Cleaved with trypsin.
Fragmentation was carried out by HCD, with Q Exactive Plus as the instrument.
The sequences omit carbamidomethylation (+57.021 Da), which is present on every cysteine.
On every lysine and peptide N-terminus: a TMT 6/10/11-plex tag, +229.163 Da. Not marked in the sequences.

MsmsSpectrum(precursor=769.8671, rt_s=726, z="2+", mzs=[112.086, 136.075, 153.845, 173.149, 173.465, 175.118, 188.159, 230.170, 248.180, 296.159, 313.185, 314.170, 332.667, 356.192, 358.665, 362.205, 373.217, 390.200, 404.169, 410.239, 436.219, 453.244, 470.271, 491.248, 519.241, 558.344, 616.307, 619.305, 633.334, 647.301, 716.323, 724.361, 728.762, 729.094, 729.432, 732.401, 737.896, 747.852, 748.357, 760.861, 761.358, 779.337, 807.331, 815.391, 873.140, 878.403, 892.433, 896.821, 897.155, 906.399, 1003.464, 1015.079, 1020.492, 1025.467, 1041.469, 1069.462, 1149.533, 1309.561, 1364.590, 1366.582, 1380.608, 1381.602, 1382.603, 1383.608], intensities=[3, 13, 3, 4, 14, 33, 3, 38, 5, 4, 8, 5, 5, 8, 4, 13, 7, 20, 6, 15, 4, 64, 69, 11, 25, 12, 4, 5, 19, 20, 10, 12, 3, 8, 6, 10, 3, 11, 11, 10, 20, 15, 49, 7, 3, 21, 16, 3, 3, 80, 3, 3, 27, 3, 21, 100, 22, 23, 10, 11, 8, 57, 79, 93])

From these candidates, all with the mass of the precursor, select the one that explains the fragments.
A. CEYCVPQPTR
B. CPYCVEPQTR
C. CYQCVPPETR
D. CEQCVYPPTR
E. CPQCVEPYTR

Chosen: D (CEQCVYPPTR).

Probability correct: 0.99
Explained peaks: immonium R-NH3 112.086; immonium Y 136.075; y1 175.118; cleaved tag 230.170; int. PPT 296.159; y3-NH3 356.192; a1 362.205; y3 373.217; b1 390.200; y4-NH3 453.244; y4 470.271; a2 491.248; b2 519.241; y5-NH3 616.307; a3 619.305; y5 633.334; b3 647.301; y6 732.401; parent-H2O 2+ 760.861; parent-NH3 2+ 761.358; a4 779.337; b4 807.331; a5 878.403; y7 892.433; b5 906.399; y8-NH3 1003.464; y8 1020.492; a6 1041.469; b6 1069.462; y9 1149.533